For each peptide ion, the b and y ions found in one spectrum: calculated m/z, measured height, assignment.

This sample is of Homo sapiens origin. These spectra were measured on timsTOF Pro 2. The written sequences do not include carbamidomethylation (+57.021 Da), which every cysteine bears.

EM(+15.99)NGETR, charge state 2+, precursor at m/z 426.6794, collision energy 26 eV
276.167 100 y2
405.209 36 y3
462.231 82 y4
576.274 59 y5
723.309 71 y6

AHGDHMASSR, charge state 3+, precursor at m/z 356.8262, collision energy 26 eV
209.103 28 b2
259.609 30 b5(2+)
262.151 19 y2
266.125 13 b3
344.663 14 y6(2+)
349.183 6 y3
381.152 11 b4
420.220 100 y4
430.688 22 y8(2+)
518.211 13 b5
551.261 34 y5
649.251 5 b6
688.320 14 y6
860.368 13 y8

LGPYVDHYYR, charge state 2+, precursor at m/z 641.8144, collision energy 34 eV
268.166 22 b3
338.182 38 y2
431.229 26 b4
501.246 92 y3
530.297 10 b5
638.305 100 y4
645.324 18 b6
753.331 43 y5
782.383 30 b7
852.400 66 y6
1015.463 42 y7
1112.516 42 y8
1169.537 8 y9